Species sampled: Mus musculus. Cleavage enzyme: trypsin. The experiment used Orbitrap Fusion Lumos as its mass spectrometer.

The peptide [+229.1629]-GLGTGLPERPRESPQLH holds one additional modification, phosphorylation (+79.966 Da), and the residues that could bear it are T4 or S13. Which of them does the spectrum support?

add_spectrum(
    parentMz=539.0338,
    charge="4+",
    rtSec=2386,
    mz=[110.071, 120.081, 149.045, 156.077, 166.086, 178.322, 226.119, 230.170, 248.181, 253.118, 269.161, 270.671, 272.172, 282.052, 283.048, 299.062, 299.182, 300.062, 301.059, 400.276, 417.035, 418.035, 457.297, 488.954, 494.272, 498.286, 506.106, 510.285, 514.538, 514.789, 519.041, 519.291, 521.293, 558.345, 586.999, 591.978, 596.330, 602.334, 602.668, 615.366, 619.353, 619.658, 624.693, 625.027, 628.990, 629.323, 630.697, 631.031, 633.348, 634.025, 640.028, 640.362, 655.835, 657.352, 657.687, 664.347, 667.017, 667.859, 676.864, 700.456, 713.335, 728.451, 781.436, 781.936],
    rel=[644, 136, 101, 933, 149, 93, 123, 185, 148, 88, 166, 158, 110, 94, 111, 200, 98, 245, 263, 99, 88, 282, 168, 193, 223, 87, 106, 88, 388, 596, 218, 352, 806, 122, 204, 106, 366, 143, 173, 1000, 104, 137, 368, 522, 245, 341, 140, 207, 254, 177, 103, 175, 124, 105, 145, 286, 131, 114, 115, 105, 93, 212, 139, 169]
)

Evidence: b4 at 558.345, b5 at 615.366 and b6 at 728.451. Fits S13. Does not fit T4. S13 carries the modification: [+229.1629]-GLGTGLPERPRES[+79.9663]PQLH.

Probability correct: 0.99
Ion assignments: imm(H) at 110.071, y1 at 156.077, tag ion at 230.170, y2 at 269.161, b2 at 400.276, b3 at 457.297, y4 at 494.272, b12^3 at 498.286, p-H3PO4^4 at 514.538, p-H3PO4^4+i at 514.789, b4 at 558.345, b5 at 615.366, b15^3 at 628.990, b15^3+i at 629.323, y11-H3PO4^2 at 664.347, a6 at 700.456, y11^2 at 713.335, b6 at 728.451, b13-H3PO4^2 at 781.436, b13-H3PO4^2+i at 781.936